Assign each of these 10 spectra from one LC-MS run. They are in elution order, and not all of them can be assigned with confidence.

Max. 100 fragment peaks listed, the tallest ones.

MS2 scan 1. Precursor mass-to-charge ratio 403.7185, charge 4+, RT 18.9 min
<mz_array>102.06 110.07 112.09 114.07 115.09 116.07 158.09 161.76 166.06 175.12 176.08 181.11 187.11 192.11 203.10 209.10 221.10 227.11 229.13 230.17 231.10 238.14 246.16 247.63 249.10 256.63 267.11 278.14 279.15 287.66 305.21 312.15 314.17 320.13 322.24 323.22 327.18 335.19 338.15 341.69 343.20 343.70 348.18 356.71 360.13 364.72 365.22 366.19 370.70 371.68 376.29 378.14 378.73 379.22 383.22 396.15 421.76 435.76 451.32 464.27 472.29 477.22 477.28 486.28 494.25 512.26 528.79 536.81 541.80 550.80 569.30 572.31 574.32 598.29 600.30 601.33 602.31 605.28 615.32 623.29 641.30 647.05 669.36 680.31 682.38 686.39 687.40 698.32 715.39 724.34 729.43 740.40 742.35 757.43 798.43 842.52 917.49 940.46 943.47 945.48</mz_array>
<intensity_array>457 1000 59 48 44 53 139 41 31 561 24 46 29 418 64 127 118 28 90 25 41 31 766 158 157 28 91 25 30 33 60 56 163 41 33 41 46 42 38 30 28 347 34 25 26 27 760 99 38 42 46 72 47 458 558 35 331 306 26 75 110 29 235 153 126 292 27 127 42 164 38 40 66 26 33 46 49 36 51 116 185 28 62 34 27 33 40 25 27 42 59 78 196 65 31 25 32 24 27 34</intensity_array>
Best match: [TMTpro]-RD[Dehydrated]QALTEEHAR [0.85]
PTMs: a TMTpro tag on the N-terminus and dehydration on D2 | Monoisotopic mass: 1610.8450 Da | Protein: Alpha-actinin-1 (ACTN1, P12814) | Species: Homo sapiens | Measured neutral mass: 1610.845 Da
Assignments: {"Imm-E": 102.06, "Imm-H": 110.07, "Imm-R-NH3": 112.09, "y1-NH3": 158.09, "y1": 175.12, "internal HA-CO": 181.11, "y3^2": 192.11, "internal TE-CO": 203.10, "internal HA": 209.10, "y2-NH3": 229.13, "internal TE": 231.10, "y2": 246.16, "y4-H2O^2": 247.63, "internal EH-H2O": 249.10, "y4^2": 256.63, "internal EH": 267.11, "whole tag": 305.21, "y5-H2O^2": 312.15, "internal EHA-H2O": 320.13, "b3-NH3^2": 335.19, "internal EHA": 338.15, "b3^2": 343.70, "y3-NH3": 366.19, "b4-NH3^2": 370.70, "y6^2": 371.68, "internal EEH-H2O": 378.14, "b4^2": 379.22, "y3": 383.22, "internal EEH": 396.15, "b5^2": 435.76, "b6-H2O^2": 477.28, "b6^2": 486.28, "y4-H2O": 494.25, "y4": 512.26, "b7-H2O^2": 541.80, "b7^2": 550.80, "b8^2": 615.32, "y5-H2O": 623.29, "y5": 641.30, "b3-NH3": 669.36, "b3": 686.39, "y6-H2O": 724.34, "a4": 729.43, "b4-NH3": 740.40, "y6": 742.35, "b4": 757.43}

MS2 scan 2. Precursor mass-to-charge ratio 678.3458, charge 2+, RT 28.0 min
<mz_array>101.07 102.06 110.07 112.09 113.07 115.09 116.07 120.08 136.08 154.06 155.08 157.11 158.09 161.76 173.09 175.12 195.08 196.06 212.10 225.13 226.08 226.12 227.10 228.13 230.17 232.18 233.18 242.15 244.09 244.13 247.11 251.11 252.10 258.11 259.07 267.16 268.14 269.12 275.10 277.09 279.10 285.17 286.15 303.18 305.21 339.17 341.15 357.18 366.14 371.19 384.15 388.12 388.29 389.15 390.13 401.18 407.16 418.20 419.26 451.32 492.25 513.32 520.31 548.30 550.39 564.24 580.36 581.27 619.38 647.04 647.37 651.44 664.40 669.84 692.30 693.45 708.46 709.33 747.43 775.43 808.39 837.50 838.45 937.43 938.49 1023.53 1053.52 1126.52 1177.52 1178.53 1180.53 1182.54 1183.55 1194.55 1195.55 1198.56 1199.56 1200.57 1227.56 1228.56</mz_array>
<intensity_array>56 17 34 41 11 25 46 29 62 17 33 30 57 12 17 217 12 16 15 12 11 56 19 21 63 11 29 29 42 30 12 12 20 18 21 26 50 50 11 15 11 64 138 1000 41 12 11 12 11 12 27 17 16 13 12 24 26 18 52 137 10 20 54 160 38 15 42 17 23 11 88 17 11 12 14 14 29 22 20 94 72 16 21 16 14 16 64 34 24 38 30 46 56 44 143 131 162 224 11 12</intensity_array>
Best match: [TMTpro]-NEVQYDQR [0.99]
PTMs: a TMTpro tag on the N-terminus | Monoisotopic mass: 1354.6802 Da | Protein: SNW domain-containing protein 1 (SNW1, Q13573) | Species: Homo sapiens | Measured neutral mass: 1354.677 Da
Assignments: {"Imm-Q": 101.07, "Imm-E": 102.06, "Imm-R-NH3": 112.09, "Imm-Y": 136.08, "y1-H2O": 157.11, "y1-NH3": 158.09, "y1": 175.12, "internal VQ": 228.13, "internal DQ": 244.09, "internal YD": 279.10, "y2-H2O": 285.17, "y2-NH3": 286.15, "y2": 303.18, "whole tag": 305.21, "internal EVQ-H2O": 339.17, "internal EVQ": 357.18, "y3-NH3": 401.18, "internal QYD": 407.16, "y3": 418.20, "b1": 419.26, "a2": 520.31, "b2": 548.30, "y4-NH3": 564.24, "y4": 581.27, "a3": 619.38, "b3": 647.37, "parent-NH3^2": 669.84, "y5-NH3": 692.30, "y5": 709.33, "a4": 747.43, "b4": 775.43, "y6": 808.39, "y7": 937.43, "b5": 938.49, "b6": 1053.52}

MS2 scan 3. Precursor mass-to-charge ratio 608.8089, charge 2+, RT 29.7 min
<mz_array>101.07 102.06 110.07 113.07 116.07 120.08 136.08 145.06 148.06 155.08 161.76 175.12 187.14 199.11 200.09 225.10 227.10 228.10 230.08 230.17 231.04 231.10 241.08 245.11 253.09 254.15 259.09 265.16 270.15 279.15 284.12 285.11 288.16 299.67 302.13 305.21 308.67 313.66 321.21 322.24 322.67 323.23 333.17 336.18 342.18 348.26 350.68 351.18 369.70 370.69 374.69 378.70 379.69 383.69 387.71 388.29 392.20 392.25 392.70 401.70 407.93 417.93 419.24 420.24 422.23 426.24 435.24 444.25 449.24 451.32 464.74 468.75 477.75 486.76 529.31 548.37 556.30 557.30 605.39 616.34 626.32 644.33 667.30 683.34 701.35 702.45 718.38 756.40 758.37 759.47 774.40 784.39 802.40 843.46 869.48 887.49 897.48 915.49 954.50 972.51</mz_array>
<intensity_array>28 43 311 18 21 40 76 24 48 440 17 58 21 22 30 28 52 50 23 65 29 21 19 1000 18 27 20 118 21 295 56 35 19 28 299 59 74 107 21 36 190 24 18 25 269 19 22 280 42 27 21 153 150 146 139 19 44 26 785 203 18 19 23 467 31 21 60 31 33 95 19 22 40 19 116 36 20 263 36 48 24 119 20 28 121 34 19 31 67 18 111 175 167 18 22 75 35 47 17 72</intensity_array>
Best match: [TMTpro]-DHSGTLGPE [0.99]
PTMs: a TMTpro tag on the N-terminus | Monoisotopic mass: 1215.6056 Da | Protein: Alpha-actinin-1 (ACTN1, P12814) | Species: Homo sapiens | Measured neutral mass: 1215.603 Da
Assignments: {"Imm-E": 102.06, "Imm-H": 110.07, "internal SG": 145.06, "y1": 148.06, "internal GP": 155.08, "internal HS": 225.10, "y2-H2O": 227.10, "y2": 245.11, "y3-H2O": 284.12, "y3": 302.13, "whole tag": 305.21, "b4-H2O^2": 342.18, "b4^2": 351.18, "a1": 392.25, "b5-H2O^2": 392.70, "b5^2": 401.70, "b1": 420.24, "b6-H2O^2": 449.24, "b7-H2O^2": 477.75, "b7^2": 486.76, "a2": 529.31, "b2": 557.30, "a3": 616.34, "b3-H2O": 626.32, "b3": 644.33, "b4-H2O": 683.34, "b4": 701.35, "a5": 774.40, "b5-H2O": 784.39, "b5": 802.40, "a6": 887.49, "b6-H2O": 897.48, "b6": 915.49, "b7-H2O": 954.50, "b7": 972.51}

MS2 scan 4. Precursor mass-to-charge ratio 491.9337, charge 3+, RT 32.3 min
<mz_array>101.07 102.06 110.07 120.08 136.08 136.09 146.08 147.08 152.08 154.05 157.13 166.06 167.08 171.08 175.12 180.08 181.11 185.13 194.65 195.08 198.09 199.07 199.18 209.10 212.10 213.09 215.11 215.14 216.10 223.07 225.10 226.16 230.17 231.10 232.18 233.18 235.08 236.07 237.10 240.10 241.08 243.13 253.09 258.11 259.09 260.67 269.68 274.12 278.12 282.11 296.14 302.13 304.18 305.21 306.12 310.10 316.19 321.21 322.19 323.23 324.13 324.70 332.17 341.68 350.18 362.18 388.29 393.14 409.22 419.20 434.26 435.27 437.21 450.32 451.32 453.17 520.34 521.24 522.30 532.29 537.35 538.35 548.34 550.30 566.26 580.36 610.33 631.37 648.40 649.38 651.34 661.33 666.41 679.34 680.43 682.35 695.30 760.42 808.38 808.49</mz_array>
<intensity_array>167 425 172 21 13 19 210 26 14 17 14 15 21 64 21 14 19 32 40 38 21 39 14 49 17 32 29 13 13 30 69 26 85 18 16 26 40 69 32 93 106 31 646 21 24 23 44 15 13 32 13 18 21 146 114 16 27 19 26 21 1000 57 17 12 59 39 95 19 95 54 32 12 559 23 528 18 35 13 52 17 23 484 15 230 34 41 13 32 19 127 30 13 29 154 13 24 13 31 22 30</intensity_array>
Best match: DHALLEEQSK[TMTpro] [0.99]
PTMs: a TMTpro tag on K10 | Monoisotopic mass: 1472.7796 Da | Protein: Alpha-actinin-4 (ACTN4, O43707) | Species: Homo sapiens | Measured neutral mass: 1472.779 Da
Assignments: {"Imm-Q": 101.07, "Imm-E": 102.06, "Imm-H": 110.07, "internal AL-CO": 157.13, "internal HA-CO": 181.11, "internal AL": 185.13, "internal QS-H2O": 198.09, "internal HA": 209.10, "internal LE-CO": 215.14, "internal QS": 216.10, "a2": 225.10, "y1^2": 226.16, "internal EE-CO": 231.10, "b2-H2O": 235.08, "internal EQ-H2O": 240.10, "internal EE-H2O": 241.08, "internal LE": 243.13, "b2": 253.09, "internal EQ": 258.11, "internal EE": 259.09, "y2-H2O^2": 260.67, "y2^2": 269.68, "a3": 296.14, "whole tag": 305.21, "b3-H2O": 306.12, "internal HAL": 322.19, "b3": 324.13, "y3-H2O^2": 324.70, "a4": 409.22, "b4-H2O": 419.20, "internal HALL": 435.27, "b4": 437.21, "y1": 451.32, "y2-H2O": 520.34, "a5": 522.30, "b5-H2O": 532.29, "y2": 538.35, "b5": 550.30, "y3-H2O": 648.40, "y3-NH3": 649.38, "a6": 651.34, "b6-H2O": 661.33, "y3": 666.41, "b6": 679.34, "b7": 808.38}

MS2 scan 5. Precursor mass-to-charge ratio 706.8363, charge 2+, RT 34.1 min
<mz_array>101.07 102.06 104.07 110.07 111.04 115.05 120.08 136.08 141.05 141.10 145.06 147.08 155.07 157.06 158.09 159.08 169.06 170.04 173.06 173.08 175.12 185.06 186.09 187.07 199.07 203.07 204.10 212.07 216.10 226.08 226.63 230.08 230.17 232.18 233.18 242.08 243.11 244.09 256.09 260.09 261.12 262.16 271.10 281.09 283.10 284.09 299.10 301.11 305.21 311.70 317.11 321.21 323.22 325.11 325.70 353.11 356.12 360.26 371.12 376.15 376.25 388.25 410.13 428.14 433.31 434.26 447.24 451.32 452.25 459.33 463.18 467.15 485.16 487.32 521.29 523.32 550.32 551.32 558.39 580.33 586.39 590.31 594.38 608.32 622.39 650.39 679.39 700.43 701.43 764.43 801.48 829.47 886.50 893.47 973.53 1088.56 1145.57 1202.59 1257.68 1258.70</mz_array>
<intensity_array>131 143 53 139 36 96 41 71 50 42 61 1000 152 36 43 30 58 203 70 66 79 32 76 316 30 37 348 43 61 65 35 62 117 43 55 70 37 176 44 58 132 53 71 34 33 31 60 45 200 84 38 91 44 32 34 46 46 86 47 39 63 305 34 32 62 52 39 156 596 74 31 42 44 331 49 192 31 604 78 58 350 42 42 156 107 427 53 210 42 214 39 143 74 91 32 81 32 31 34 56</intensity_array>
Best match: [TMTpro]-M[Oxidation]VVNEGSDGGQ [0.99]
PTMs: a TMTpro tag on the N-terminus and oxidation on M1 | Monoisotopic mass: 1411.6574 Da | Protein: Adenosine 5'-monophosphoramidase HINT1 (HINT1, P49773) | Species: Homo sapiens | Measured neutral mass: 1411.658 Da
Assignments: {"Imm-Q": 101.07, "Imm-E": 102.06, "internal GG": 115.05, "internal GS": 145.06, "y1": 147.08, "internal DG": 173.06, "internal SD-H2O": 185.06, "y2-H2O": 186.09, "y2-NH3": 187.07, "internal SD": 203.07, "y2": 204.10, "internal DGG": 230.08, "internal GSD-H2O": 242.08, "y3-H2O": 243.11, "y3-NH3": 244.09, "internal GSD": 260.09, "y3": 261.12, "internal NEG-H2O": 283.10, "internal NEG": 301.11, "whole tag": 305.21, "internal GSDG": 317.11, "y4": 376.15, "b1": 452.25, "y5": 463.18, "b2-CH4SO": 487.32, "a2": 523.32, "b2": 551.32, "b3-CH4SO": 586.39, "a3": 622.39, "b3": 650.39, "b4-CH4SO": 700.43, "b4": 764.43, "b5-CH4SO": 829.47, "b6-CH4SO": 886.50, "b5": 893.47, "b7-CH4SO": 973.53, "b8-CH4SO": 1088.56, "b9-CH4SO": 1145.57}

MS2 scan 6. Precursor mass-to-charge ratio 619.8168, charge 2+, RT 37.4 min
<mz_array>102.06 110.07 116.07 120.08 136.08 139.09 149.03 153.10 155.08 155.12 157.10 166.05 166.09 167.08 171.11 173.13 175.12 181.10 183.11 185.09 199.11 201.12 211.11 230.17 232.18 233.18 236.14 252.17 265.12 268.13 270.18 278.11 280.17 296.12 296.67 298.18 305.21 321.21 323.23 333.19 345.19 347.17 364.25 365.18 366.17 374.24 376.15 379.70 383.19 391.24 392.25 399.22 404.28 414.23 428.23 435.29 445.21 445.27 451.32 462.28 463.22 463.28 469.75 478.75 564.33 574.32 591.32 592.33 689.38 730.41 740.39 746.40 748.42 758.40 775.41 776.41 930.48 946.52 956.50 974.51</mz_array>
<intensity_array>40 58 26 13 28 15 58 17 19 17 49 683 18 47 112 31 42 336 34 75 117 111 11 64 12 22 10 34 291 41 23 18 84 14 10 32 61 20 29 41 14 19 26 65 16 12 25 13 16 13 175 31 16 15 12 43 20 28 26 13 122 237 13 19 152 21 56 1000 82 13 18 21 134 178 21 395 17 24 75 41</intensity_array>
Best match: [TMTpro]-SAEPSPTVM[Oxidation] [0.99]
PTMs: a TMTpro tag on the N-terminus and oxidation on M9 | Monoisotopic mass: 1237.6185 Da | Protein: Paxillin (PXN, P49023) | Species: Homo sapiens | Measured neutral mass: 1237.619 Da
Assignments: {"Imm-E": 102.06, "internal PS-CO": 157.10, "y1": 166.05, "internal PS-H2O": 167.08, "internal PT-CO": 171.11, "internal PT-H2O": 181.10, "internal PS": 185.09, "internal PT": 199.11, "y2-CH4SO": 201.12, "y2": 265.12, "internal PTV-H2O": 280.17, "internal PTV": 298.18, "whole tag": 305.21, "a1": 364.25, "y3": 366.17, "internal PSPT": 383.19, "b1": 392.25, "y4-CH4SO": 399.22, "a2": 435.29, "y4-H2O": 445.21, "b2-H2O": 445.27, "y4": 463.22, "b2": 463.28, "a3": 564.33, "b3-H2O": 574.32, "b3": 592.33, "b4": 689.38, "a5": 748.42, "b5-H2O": 758.40, "b5": 776.41, "a7": 946.52, "b7-H2O": 956.50, "b7": 974.51}

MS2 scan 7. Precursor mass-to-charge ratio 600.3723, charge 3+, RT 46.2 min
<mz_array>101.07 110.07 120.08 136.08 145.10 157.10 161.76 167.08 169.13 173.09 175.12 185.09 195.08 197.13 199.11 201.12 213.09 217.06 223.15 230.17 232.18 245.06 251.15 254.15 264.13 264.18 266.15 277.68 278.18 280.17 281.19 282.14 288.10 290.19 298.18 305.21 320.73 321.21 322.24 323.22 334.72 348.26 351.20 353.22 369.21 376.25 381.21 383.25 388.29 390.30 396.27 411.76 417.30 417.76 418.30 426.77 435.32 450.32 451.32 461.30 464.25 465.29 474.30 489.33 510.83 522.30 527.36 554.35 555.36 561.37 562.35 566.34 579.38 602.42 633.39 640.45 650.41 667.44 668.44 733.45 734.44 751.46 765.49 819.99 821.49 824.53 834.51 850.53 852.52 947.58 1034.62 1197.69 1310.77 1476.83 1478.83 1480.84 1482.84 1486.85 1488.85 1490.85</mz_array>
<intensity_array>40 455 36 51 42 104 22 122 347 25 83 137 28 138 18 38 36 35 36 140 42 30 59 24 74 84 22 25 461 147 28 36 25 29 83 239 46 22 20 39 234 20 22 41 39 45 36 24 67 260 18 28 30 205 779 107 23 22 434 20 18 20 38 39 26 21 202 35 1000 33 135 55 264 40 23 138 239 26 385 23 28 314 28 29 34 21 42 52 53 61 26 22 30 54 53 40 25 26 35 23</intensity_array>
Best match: [TMTpro]-IHLPSPVTAQK[TMTpro] [0.99]
PTMs: a TMTpro tag on the N-terminus and a TMTpro tag on K11 | Monoisotopic mass: 1798.0962 Da | Protein: Elongation factor 2 (EEF2, P13639) | Species: Homo sapiens | Measured neutral mass: 1798.095 Da
Assignments: {"Imm-Q": 101.07, "Imm-H": 110.07, "internal TA-CO": 145.10, "internal PS-CO": 157.10, "internal PS-H2O": 167.08, "internal PV-CO": 169.13, "internal TA": 173.09, "internal PS": 185.09, "internal PV": 197.13, "internal VT": 201.12, "internal HL-CO": 223.15, "internal HL": 251.15, "internal PSP-H2O": 264.13, "b2^2": 278.18, "internal LPS-H2O": 280.17, "internal PSP": 282.14, "y2^2": 290.19, "internal LPS": 298.18, "whole tag": 305.21, "b3^2": 334.72, "internal PVTA": 369.21, "internal PSPV": 381.21, "b4^2": 383.25, "a1": 390.30, "b5-H2O^2": 417.76, "b1": 418.30, "b5^2": 426.77, "y1": 451.32, "y6-H2O^2": 465.29, "y6^2": 474.30, "a2": 527.36, "b2": 555.36, "y2-NH3": 562.35, "y2": 579.38, "y3-NH3": 633.39, "a3": 640.45, "y3": 650.41, "b3": 668.44, "y4-H2O": 733.45, "y4-NH3": 734.44, "y4": 751.46, "b4": 765.49, "a5": 824.53, "b5-H2O": 834.51, "y5": 850.53, "b5": 852.52, "y6": 947.58, "y7": 1034.62}

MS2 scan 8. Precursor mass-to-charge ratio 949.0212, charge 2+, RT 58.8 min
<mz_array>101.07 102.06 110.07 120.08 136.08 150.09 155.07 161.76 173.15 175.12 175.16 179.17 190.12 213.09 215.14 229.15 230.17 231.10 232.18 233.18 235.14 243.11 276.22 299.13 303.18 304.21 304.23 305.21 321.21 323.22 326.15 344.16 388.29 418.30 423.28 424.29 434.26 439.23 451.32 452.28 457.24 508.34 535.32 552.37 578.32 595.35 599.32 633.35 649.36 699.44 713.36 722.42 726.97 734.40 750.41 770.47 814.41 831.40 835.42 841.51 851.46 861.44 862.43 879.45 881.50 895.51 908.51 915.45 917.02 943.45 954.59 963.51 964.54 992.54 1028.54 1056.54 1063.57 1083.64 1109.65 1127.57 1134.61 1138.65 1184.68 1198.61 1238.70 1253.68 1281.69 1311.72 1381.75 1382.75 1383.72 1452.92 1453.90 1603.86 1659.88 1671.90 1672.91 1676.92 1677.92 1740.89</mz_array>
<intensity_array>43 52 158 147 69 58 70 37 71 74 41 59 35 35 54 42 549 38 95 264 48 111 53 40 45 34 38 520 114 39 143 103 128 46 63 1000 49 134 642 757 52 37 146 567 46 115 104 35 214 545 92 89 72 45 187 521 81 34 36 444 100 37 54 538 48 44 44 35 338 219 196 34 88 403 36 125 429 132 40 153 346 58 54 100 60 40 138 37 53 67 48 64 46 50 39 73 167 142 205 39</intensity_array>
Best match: [TMTpro]-FM[Oxidation]NTELAAFTK[TMTpro] [0.99]
PTMs: a TMTpro tag on the N-terminus, oxidation on M2 and a TMTpro tag on K11 | Monoisotopic mass: 1896.0312 Da | Protein: Protein S100-A11 (S100A11, P31949) | Species: Homo sapiens | Measured neutral mass: 1896.028 Da
Assignments: {"Imm-E": 102.06, "Imm-F": 120.08, "internal TE-H2O": 213.09, "internal TE": 231.10, "whole tag": 305.21, "a1": 424.29, "y1": 451.32, "b1": 452.28, "b2-CH4SO": 535.32, "y2": 552.37, "b2": 599.32, "b3-CH4SO": 649.36, "y3": 699.44, "b3": 713.36, "b4-CH4SO": 750.41, "y4": 770.47, "b4": 814.41, "y5": 841.51, "b5-CH4SO": 879.45, "a5": 915.45, "parent-CH4SO^2": 917.02, "b5": 943.45, "y6": 954.59, "b6-CH4SO": 992.54, "a6": 1028.54, "b6": 1056.54, "b7-CH4SO": 1063.57, "y7": 1083.64, "b7": 1127.57, "b8-CH4SO": 1134.61, "y8": 1184.68, "b8": 1198.61, "b9-CH4SO": 1281.69}

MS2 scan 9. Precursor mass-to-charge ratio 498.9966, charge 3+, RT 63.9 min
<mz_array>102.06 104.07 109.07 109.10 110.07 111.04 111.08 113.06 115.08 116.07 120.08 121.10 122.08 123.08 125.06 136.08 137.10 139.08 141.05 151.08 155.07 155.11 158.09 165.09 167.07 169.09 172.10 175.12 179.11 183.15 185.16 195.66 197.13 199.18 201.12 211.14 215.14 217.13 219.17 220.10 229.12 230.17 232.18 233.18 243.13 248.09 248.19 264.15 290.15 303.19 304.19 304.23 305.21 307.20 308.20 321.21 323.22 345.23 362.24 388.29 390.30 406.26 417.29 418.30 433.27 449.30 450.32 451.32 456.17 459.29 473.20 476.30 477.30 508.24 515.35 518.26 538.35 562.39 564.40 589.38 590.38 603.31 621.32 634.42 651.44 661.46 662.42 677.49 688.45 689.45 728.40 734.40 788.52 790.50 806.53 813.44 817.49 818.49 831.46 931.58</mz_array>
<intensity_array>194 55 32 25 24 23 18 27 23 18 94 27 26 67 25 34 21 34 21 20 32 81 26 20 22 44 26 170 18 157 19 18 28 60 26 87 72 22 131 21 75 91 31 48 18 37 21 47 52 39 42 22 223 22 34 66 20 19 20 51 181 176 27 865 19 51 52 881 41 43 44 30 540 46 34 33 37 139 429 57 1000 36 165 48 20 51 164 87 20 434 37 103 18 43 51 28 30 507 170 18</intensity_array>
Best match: [TMTpro]-TALVELLK[TMTpro] [0.99]
PTMs: a TMTpro tag on the N-terminus and a TMTpro tag on K8 | Monoisotopic mass: 1493.9678 Da | Protein: Albumin (ALB, P02769) | Species: Bos taurus | Measured neutral mass: 1493.968 Da
Assignments: {"Imm-E": 102.06, "internal VE-CO": 201.12, "internal EL-CO": 215.14, "internal VE": 229.12, "internal EL": 243.13, "whole tag": 305.21, "b1": 406.26, "a2": 449.30, "y1": 451.32, "b2-H2O": 459.29, "b2": 477.30, "a3": 562.39, "y2": 564.40, "b3": 590.38, "a4": 661.46, "y3": 677.49, "b4": 689.45, "y4-H2O": 788.52, "a5": 790.50, "y4": 806.53, "b5": 818.49, "b6": 931.58}

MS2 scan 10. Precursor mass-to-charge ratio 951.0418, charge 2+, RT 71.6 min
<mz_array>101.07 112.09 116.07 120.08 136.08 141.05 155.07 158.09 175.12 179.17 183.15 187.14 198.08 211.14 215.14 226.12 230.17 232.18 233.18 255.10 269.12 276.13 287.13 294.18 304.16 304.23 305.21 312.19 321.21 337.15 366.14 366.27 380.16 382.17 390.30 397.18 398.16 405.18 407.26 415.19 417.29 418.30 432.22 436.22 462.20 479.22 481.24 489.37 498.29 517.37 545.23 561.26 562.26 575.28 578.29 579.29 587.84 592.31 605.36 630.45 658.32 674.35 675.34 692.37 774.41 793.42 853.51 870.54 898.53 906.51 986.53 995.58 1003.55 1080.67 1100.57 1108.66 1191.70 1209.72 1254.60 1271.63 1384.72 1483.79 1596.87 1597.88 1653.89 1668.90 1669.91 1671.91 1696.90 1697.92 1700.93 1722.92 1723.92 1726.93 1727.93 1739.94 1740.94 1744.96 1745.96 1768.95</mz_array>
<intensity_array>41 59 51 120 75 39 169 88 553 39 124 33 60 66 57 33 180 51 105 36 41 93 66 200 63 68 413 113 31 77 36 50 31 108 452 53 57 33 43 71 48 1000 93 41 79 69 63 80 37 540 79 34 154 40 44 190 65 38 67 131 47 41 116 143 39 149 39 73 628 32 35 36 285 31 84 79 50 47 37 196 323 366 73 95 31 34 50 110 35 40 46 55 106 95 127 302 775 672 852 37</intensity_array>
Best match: [TMTpro]-LVINGN[Ammonia-loss]PITIFQER [0.40] / [TMTpro]-LVIN[Ammonia-loss]GNPITIFQER [0.30]
The fragments leave the site open.
Measured neutral mass: 1900.069 Da
Assignments for the first candidate: {"Imm-Q": 101.07, "Imm-R-NH3": 112.09, "Imm-F": 120.08, "y1-NH3": 158.09, "y1": 175.12, "internal PI-CO": 183.15, "internal IT-CO": 187.14, "internal PI": 211.14, "internal IT": 215.14, "internal FQ": 276.13, "y2-NH3": 287.13, "internal PIT-H2O": 294.18, "y2": 304.16, "whole tag": 305.21, "internal PIT": 312.19, "internal NGN[Ammonia-loss]P": 366.14, "internal INGN[Ammonia-loss]": 382.17, "a1": 390.30, "internal FQE": 405.18, "y3-NH3": 415.19, "b1": 418.30, "y3": 432.22, "a2": 489.37, "b2": 517.37, "y4-NH3": 562.26, "y4": 579.29, "b3": 630.45, "y5-NH3": 675.34, "y5": 692.37, "y6": 793.42, "a6": 870.54, "b6": 898.53, "y7": 906.51, "y8-NH3": 986.53, "b7": 995.58, "y8": 1003.55, "a8": 1080.67, "y9": 1100.57, "b8": 1108.66, "b9-H2O": 1191.70, "b9": 1209.72, "y11-NH3": 1254.60, "y11": 1271.63, "y12": 1384.72, "y13": 1483.79}

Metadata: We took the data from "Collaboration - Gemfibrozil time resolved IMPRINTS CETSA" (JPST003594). Sample: Homo sapiens. Recorded for this sample: strain: PC3; fraction: 18. Cleavage enzyme: trypsin. Mass spectrometer Q Exactive, fragmentation HCD.